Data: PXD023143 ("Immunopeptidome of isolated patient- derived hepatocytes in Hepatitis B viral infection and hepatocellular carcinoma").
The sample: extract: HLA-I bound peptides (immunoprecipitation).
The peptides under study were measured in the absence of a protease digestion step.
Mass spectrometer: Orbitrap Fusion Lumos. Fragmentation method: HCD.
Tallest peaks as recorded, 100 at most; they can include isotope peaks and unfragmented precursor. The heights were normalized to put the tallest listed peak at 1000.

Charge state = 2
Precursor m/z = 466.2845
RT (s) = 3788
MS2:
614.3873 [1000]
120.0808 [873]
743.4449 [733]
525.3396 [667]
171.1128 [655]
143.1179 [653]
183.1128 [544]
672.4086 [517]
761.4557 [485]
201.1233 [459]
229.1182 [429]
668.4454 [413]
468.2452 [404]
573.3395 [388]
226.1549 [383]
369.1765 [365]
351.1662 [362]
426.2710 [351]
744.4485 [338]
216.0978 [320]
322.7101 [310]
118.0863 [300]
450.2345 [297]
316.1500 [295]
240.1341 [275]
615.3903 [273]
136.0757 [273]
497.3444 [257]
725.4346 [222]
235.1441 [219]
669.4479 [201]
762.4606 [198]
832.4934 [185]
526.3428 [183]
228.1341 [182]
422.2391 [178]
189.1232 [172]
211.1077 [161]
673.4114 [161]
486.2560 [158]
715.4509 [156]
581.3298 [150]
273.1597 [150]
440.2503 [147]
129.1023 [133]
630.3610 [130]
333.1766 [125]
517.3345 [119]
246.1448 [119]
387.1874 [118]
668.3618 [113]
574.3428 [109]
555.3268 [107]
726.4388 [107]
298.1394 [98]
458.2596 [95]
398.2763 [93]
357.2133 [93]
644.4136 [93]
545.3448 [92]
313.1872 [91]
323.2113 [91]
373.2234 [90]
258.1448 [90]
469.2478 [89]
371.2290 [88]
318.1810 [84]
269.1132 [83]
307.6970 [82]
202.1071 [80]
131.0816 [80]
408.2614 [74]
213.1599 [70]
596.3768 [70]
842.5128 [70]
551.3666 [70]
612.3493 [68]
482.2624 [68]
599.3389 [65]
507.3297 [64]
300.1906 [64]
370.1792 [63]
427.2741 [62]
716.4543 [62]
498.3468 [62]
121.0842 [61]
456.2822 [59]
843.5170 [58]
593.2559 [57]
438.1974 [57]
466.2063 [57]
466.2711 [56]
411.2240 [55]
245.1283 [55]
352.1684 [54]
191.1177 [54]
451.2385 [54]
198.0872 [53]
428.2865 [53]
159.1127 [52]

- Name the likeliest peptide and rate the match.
  VAFPKSLVA
Match confidence: firm, 99%

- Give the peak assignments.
  immonium F = 120.0808, immonium F M+1 = 121.0842, a2 = 143.1179, b2 = 171.1128, y2 = 189.1232, SLV internal = 300.1906, y6++ = 307.6970, PKS internal = 313.1872, b3 = 318.1810, y4-H2O = 371.2290, FPK internal = 373.2234, PKSL internal = 426.2710, PKSL internal M+1 = 427.2741, KSLV internal = 428.2865, y5 = 517.3345, PKSLV internal = 525.3396, PKSLV internal M+1 = 526.3428, y6-H2O = 596.3768, b6-H2O = 612.3493, y6 = 614.3873, y6 M+1 = 615.3903, b6 = 630.3610, a7 = 715.4509, a7 M+1 = 716.4543, b7-H2O = 725.4346, b7-H2O M+1 = 726.4388, b7 = 743.4449, b7 M+1 = 744.4485, y7 = 761.4557, y7 M+1 = 762.4606, y8 = 832.4934, b8 = 842.5128, b8 M+1 = 843.5170

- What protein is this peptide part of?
  MAX gene-associated protein (MGA, Q8IWI9), residues 1673 to 1681.